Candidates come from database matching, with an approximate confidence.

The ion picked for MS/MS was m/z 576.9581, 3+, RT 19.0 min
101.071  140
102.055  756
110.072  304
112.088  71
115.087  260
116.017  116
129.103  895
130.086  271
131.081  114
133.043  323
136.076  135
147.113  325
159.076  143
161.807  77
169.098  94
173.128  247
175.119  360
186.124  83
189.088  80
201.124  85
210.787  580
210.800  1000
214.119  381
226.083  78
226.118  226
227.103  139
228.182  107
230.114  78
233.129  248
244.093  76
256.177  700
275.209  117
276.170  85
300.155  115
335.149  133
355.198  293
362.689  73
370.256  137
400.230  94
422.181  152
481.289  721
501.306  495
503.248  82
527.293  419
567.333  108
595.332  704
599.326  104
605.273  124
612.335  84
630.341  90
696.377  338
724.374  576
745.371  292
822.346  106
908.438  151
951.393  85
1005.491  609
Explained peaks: 147.113: y1, 275.209: y2, 501.306: y4, 630.341: y5, 745.371: y6, 908.438: y7, 1005.491: y8, 503.248: y8++, 256.177: b2, 481.289: b4, 595.332: b5, 724.374: b6, 362.689: b6++, 129.103: y1-H2O, 130.086: y1-NH3, 612.335: y5-H2O, 228.182: a2, 567.333: a5, 696.377: a6, 355.198: int. PEK, 101.071: Imm-Q, 102.055: Imm-E, 112.088: Imm-R-NH3, 136.076: Imm-Y
Top candidate: RVPQNEPYDEPEKK
ID confidence: 99%
Modified residues: none
Molecular formula: C75H117N21O26
Calculated mass: 1727.8479 Da
Intensity explained: 55%
Bonds covered: 10 of 13
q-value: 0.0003
Observed mass: 1727.852 Da
Stretches of unproven order: R1-V2, P3-Q4, P11-E12

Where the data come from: Species of origin: Macrostomum lignano. Recorded for this sample: strain: DV1; material: tail tissue; extract: deglycosylated. Enzyme: trypsin. MS/MS on Q Exactive, fragmentation by HCD.